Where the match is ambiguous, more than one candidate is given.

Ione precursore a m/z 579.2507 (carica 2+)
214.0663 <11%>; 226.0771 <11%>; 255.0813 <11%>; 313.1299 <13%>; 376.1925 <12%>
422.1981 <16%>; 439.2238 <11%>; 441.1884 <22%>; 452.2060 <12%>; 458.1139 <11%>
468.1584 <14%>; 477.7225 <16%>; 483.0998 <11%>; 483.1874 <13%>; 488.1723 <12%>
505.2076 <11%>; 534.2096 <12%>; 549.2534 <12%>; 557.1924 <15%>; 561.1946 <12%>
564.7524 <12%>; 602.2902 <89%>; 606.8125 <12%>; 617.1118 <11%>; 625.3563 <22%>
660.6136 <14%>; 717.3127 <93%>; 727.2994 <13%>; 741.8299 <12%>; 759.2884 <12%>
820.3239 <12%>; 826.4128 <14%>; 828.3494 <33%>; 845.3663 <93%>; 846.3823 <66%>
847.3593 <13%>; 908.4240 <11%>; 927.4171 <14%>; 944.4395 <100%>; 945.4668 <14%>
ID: none found

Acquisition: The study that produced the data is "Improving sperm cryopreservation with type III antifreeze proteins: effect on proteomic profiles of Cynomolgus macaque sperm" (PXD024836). Sample conditions: organism: Macaca fascicularis; material: sperm. For digestion, trypsin was used. The data come from timsTOF Pro.